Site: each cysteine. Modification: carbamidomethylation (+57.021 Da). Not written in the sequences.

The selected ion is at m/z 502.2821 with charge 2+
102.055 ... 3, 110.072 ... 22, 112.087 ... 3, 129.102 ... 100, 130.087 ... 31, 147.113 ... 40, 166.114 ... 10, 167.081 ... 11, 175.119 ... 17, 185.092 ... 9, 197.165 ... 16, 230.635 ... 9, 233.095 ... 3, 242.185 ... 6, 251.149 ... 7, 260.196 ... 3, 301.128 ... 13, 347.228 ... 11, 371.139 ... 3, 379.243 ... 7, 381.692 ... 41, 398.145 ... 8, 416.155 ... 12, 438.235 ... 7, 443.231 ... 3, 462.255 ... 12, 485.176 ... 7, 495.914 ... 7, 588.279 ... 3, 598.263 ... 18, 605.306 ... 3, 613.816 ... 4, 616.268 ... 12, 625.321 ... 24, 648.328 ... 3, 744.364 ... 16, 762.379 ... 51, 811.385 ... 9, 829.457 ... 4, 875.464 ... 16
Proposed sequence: KIHYDSIK
Estimated confidence: 99%
Other candidates: n/a
Mods: none | Chemical formula: C46H74N12O13 | Monoisotopic mass: 1002.5498 Da | Explained intensity: 71% | Bonds covered: 7 of 7 | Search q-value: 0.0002 | Organism: Homo sapiens | Observed mass: 1002.550 Da
Labelled peaks: 147.113 [y_1], 260.196 [y_2], 347.228 [y_3], 462.255 [y_4], 625.321 [y_5], 762.379 [y_6], 381.692 [y_6++], 875.464 [y_7], 438.235 [y_7++], 242.185 [b_2], 379.243 [b_3], 744.364 [b_6], 129.102 [y_1-H2O], 130.087 [y_1-NH3], 251.149 [internal IH], 301.128 [internal HY], 416.155 [internal HYD], 110.072 [immonium H]

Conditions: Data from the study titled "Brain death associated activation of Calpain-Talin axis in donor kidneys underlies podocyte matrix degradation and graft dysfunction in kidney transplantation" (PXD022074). Species sampled: Homo sapiens. Experimental condition: run type: fraction series; material: kidney cortex biopsy, pooled; fraction: gel slice 08. Enzyme used for proteolysis: trypsin. These spectra were measured on Q Exactive HF.